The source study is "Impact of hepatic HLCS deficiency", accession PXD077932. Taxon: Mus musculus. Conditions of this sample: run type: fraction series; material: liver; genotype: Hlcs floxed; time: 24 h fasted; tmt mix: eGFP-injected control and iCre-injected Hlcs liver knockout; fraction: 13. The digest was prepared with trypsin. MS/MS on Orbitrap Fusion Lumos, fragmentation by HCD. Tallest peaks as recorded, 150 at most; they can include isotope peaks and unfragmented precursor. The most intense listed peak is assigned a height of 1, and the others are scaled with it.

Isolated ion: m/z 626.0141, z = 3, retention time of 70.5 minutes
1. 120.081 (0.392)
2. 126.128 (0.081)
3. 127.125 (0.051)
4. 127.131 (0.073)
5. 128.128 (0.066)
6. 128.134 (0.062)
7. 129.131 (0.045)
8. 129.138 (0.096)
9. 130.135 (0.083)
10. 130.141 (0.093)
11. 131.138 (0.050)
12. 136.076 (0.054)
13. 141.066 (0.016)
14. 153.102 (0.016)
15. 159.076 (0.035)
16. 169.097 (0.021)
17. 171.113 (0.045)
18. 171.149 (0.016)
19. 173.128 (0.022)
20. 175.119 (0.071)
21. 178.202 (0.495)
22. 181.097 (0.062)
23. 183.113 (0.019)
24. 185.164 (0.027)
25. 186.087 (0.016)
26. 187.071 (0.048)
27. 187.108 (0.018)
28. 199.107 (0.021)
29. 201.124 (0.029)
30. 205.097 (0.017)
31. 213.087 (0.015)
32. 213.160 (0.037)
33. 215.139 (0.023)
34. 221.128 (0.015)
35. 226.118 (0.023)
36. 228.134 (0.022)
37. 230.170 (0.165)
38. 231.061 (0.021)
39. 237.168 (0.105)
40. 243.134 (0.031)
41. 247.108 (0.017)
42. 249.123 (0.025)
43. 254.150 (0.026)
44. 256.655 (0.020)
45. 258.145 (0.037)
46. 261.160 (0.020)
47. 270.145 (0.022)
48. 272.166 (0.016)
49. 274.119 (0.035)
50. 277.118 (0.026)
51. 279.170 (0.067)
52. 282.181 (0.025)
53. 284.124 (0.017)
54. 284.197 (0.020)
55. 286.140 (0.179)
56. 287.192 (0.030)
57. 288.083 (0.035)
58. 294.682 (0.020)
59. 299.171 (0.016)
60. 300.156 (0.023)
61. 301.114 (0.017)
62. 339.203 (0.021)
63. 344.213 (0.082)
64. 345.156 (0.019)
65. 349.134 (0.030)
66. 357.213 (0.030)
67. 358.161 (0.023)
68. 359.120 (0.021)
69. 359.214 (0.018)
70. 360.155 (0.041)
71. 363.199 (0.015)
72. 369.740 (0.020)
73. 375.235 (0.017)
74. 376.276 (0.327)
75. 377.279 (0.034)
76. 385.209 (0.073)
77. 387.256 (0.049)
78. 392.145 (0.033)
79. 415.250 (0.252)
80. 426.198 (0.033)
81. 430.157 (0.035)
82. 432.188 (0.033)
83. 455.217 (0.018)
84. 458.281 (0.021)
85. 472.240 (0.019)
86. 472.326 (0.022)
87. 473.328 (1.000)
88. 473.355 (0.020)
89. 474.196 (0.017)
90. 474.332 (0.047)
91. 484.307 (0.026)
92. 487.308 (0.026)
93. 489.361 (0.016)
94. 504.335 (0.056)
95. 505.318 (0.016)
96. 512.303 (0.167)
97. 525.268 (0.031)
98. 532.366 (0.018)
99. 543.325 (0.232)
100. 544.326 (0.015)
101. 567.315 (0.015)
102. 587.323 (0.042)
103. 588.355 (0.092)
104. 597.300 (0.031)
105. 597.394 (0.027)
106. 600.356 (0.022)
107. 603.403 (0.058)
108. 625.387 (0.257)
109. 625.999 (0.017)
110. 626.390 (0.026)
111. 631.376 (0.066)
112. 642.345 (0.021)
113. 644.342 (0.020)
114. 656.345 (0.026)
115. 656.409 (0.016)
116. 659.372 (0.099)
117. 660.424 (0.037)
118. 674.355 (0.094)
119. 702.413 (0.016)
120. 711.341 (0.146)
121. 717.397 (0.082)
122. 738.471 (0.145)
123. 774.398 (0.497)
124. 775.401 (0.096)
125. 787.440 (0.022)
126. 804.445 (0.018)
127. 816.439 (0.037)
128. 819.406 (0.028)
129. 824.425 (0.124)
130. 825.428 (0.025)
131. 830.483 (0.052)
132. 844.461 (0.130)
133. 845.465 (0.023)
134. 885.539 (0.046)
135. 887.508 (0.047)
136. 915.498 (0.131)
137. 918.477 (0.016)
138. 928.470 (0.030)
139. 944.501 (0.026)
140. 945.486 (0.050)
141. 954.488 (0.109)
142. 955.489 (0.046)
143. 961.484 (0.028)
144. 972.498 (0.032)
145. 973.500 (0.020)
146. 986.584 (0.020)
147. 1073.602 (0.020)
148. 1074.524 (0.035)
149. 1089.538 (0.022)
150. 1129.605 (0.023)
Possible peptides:
- ADVVISAFGSVLEDPK(tmt), 99%
Molecular formula: C82[13C]4H139N18[15N]O27 | Calculated mass: 1875.0192 Da | Share of listed intensity explained: 38% | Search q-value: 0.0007 | Source protein: Dihydropyrimidine dehydrogenase [NADP(+)] (Dpyd, Q8CHR6) | Residues: 431-446 | Organism: Mus musculus | Neutral mass: 1875.020 Da | Stretches of unproven order: A1-D2, I5-F8, G9-V11
Peak annotations: 120.081 -> immonium F | 126.128 -> tag reporter | 127.125 -> tag reporter | 127.131 -> tag reporter | 128.128 -> tag reporter | 128.134 -> tag reporter | 129.131 -> tag reporter | 129.138 -> tag reporter | 130.135 -> tag reporter | 130.141 -> tag reporter | 131.138 -> tag reporter | 159.076 -> a2 | 187.071 -> b2 | 230.170 -> intact tag | 237.168 -> y2 2+ | 258.145 -> a3 | 286.140 -> b3 | 294.682 -> y3 2+ | 357.213 -> a4 | 358.161 -> int(LED) | 376.276 -> y1 | 377.279 -> y1 13C | 385.209 -> b4 | 455.217 -> int(LEDP) | 473.328 -> y2 | 474.332 -> y2 13C | 567.315 -> b6-H2O | 588.355 -> y3 | 717.397 -> y4 | 787.440 -> y13-NH3 2+ | 830.483 -> y5 | 1073.602 -> y8